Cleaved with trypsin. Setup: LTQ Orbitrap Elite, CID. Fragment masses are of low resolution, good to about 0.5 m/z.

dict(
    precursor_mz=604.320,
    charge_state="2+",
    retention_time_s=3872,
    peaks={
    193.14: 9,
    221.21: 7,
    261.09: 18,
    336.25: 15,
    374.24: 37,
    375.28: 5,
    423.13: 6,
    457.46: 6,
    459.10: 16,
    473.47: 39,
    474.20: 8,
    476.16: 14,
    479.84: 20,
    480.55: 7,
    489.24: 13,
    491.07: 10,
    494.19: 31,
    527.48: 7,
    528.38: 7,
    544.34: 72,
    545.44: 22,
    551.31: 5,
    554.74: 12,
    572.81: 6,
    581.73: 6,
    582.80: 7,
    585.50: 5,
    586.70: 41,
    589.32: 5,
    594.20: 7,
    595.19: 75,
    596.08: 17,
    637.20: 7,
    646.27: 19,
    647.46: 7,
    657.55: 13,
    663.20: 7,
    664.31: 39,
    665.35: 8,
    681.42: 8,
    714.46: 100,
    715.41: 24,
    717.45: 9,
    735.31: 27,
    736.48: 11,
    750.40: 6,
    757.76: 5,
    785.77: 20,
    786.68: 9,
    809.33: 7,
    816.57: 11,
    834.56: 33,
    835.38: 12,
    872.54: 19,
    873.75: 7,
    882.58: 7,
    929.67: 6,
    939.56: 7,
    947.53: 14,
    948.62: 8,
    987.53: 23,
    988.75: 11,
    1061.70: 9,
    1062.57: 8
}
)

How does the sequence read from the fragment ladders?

The 2+ precursor ion, m/z 604.320, has neutral mass 1206.625 Da.

y series, C-terminal end first, starting from the mass of water plus a proton (19.018):
y2 261.09: +242.07 = a mass that would fit E + L/I, or K/Q + N
y3 374.24: +113.15 = L/I
y4 473.47: +99.23 = V
y5 544.34: +70.87 = A
y6 657.55: +113.21 = L/I
y7 714.46: +56.91 = G
y9 872.54: +158.08 = a mass that would fit A + S, or G + T
y10 987.53: +114.99 = D
End of the y ladder to MH+: 220.10 = a mass that would fit G + Y

b series, N-terminal residue first, counted from a proton (1.007):
b2 221.21: +220.20 = a mass that would fit G + Y
b3 336.25: +115.04 = D
b4 423.13: +86.88 = S
b5 494.19: +71.06 = A
b6 551.31: +57.12 = G
b7 664.31: +113.00 = L/I
b8 735.31: +71.00 = A
b9 834.56: +99.25 = V
b10 947.53: +112.97 = L/I
Interval from the last b ion to the full peptide (MH+ less H2O): 242.09 = a mass that would fit E + L/I, or K/Q + N

Result: (220.20 Da)DSAGLAVL(242.07 Da), incomplete where a mass is shown. Read L as L or I.

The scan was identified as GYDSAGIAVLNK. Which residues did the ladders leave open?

GY accounts for the 220.20 gap (calc. 220.085).
NK accounts for the 242.07 gap (calc. 242.138).
Peptide mass: 1206.624 Da (calculated).

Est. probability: 99%
Peak identities: 714.46 = y(7), 595.19 = p-H2O++, 544.34 = y(5), 664.31 = b(7), 473.47 = y(4), 374.24 = y(3), 834.56 = b(9), 494.19 = b(5), 735.31 = b(8), 715.41 = y(7) M+1, 987.53 = y(10), 545.44 = y(5) M+1, 646.27 = b(7)-H2O, 872.54 = y(9), 261.09 = y(2), 336.25 = b(3), 947.53 = b(10), 476.16 = b(5)-H2O, 657.55 = y(6), 835.38 = b(9) M+1, 736.48 = b(8) M+1, 193.14 = a(2), 665.35 = b(7) M+1, 948.62 = b(10) M+1, 647.46 = b(7)-H2O M+1, 221.21 = b(2), 423.13 = b(4), 375.28 = y(3) M+1, 551.31 = b(6)